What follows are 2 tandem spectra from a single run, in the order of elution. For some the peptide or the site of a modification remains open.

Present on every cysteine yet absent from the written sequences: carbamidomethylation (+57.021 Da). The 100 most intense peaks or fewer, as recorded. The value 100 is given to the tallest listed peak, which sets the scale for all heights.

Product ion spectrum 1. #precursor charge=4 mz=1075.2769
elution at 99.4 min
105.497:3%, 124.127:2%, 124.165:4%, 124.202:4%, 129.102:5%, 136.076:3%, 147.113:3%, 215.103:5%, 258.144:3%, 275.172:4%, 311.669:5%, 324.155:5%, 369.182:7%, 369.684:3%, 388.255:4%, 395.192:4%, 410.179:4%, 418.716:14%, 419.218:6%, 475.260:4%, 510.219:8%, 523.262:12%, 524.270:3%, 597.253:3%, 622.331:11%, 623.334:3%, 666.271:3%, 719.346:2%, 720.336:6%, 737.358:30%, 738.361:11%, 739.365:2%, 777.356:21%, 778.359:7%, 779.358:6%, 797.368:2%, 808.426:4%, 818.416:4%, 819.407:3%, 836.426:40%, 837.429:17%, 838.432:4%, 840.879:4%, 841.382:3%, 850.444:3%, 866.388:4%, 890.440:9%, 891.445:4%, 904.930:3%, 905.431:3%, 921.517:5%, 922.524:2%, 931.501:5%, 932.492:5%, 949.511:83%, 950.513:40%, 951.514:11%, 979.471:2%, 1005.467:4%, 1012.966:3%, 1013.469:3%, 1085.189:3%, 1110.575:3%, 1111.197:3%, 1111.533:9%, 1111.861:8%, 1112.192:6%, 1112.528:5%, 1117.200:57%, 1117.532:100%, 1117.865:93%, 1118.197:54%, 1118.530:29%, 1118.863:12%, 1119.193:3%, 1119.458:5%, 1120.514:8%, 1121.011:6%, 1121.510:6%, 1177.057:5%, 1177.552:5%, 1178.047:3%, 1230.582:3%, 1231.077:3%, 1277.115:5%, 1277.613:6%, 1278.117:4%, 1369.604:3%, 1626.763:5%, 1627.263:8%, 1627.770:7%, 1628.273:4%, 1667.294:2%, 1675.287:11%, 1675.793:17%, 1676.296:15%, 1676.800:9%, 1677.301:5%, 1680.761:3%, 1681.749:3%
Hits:
#1 HSNALVDVLPPEADSSISLLSQSEKPDVSYNDIGGCDIQK (0.99)
Fragment annotation:
147.113 y1+ +K
275.172 y2+ +Q
388.255 y3+ +I
720.336 y6+ +GCD
777.356 y7+ +G
890.440 y8+ +I
1005.467 y9+ +D
1369.604 y12+ +SYN
1680.761 y15+ +PDV
840.879 y15++
904.930 y16++ +K
1012.966 y18++ +SE
1120.514 y20++ +SQ
1177.057 y21++ +L
1277.115 y23++ +SL
1626.763 y30++
1675.287 y31++ +P
1117.200 y31+++
410.179 b4+
523.262 b5+ +L
622.331 b6+ +V
311.669 b6++
737.358 b7+ +D
369.182 b7++
836.426 b8+ +V
418.716 b8++
949.511 b9+ +L
475.260 b9++
129.102 y1-H2O+
258.144 y2-NH3+
719.346 b7-H2O+
818.416 b8-H2O+
819.407 b8-NH3+
931.501 b9-H2O+
932.492 b9-NH3+
808.426 a8+
921.517 a9+
215.103 internal-VD
324.155 internal-PPE
395.192 internal-PPEA
510.219 internal-PPEAD
597.253 internal-PPEADS
136.076 Y immonium
369.684 b7++ isotope
419.218 b8++ isotope
524.270 b5+ isotope
623.334 b6+ isotope
738.361 b7+ isotope
739.365 b7+ 2nd isotope
778.359 y7+ isotope
779.358 y7+ 2nd isotope
837.429 b8+ isotope
838.432 b8+ 2nd isotope
841.382 y15++ isotope
891.445 y8+ isotope
905.431 y16++ isotope
922.524 a9+ isotope
950.513 b9+ isotope
951.514 b9+ 2nd isotope
1013.469 y18++ isotope
1117.532 y31+++ isotope
1117.865 y31+++ 2nd isotope
1118.197 y31+++ 3rd isotope
1121.011 y20++ isotope
1121.510 y20++ 2nd isotope
1177.552 y21++ isotope
1178.047 y21++ 2nd isotope
1277.613 y23++ isotope
1278.117 y23++ 2nd isotope
1627.263 y30++ isotope
1627.770 y30++ 2nd isotope
1628.273 y30++ 3rd isotope
1675.793 y31++ isotope
1676.296 y31++ 2nd isotope
1676.800 y31++ 3rd isotope

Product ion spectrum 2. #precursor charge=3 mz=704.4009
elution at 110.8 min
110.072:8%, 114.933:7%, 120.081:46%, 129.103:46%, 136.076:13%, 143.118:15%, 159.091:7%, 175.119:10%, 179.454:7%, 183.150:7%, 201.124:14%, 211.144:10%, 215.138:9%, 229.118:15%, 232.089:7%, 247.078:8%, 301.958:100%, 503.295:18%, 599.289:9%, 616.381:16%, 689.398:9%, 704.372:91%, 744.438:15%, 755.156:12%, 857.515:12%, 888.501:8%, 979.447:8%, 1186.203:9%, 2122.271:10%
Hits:
#1 IPEVHIPEEPILQLASGLR (0.45)
#2 IPEVHIPEEPLLQLASGLR (0.45)
Fragment annotation (top candidate):
175.119 y1+ +R
503.295 y5+
616.381 y6+ +L
744.438 y7+ +Q
857.515 y8+ +L
211.144 b2+ +IP
689.398 b6+
183.150 a2+
110.072 H immonium

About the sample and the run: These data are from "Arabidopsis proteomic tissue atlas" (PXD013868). Organism of origin: Arabidopsis thaliana. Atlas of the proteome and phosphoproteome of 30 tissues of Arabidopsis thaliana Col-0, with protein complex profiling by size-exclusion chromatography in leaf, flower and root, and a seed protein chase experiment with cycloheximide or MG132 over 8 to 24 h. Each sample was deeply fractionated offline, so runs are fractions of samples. Recorded for this sample: strain: Columbia-0; genotype: wild type. The protease here was trypsin. Fragment spectra were generated by HCD and measured on Q Exactive HF.